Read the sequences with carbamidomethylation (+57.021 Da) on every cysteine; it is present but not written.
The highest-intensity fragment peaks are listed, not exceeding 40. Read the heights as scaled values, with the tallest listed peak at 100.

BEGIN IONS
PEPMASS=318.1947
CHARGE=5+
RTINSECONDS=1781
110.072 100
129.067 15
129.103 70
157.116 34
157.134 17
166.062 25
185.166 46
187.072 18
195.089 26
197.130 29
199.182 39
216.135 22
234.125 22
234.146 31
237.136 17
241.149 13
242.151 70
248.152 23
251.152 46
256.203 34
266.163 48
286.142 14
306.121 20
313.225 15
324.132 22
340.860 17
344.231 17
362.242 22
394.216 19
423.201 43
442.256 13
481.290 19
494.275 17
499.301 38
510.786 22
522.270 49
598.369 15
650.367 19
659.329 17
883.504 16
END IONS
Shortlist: {"GALVLIHGEVVHKSK": 0.99}
PTMs: none
Elemental formula: C72H123N21O19
Calculated monoisotopic mass: 1585.9304 Da
Precursor mass error: +4.2 ppm
Intensity explained: 52%
Protein: Phytanoyl-CoA dioxygenase domain-containing protein 1 (PHYHD1, Q5SRE7)
Location: 235-249
Taxon: Homo sapiens
Neutral mass: 1585.937 Da
Fragment assignments: 110.07: imm. H; 129.10: y1-H2O; 242.15: b3; 423.20: HGEV internal; 499.30: y4; 234.15: y2; 362.24: y3; 510.79: y9^2; 216.14: y2-H2O; 324.13: HGE internal; 306.12: HGE-H2O internal; 481.29: y4-H2O; 344.23: y3-H2O; 340.86: y9^3; 883.50: y8; 129.07: b2; 598.37: y5; 286.14: GEV internal; 442.26: y8^2; 241.15: y4-H2O^2

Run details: The specimen is from Homo sapiens. Proteins were cut into peptides with trypsin. The spectra were recorded with HCD fragmentation.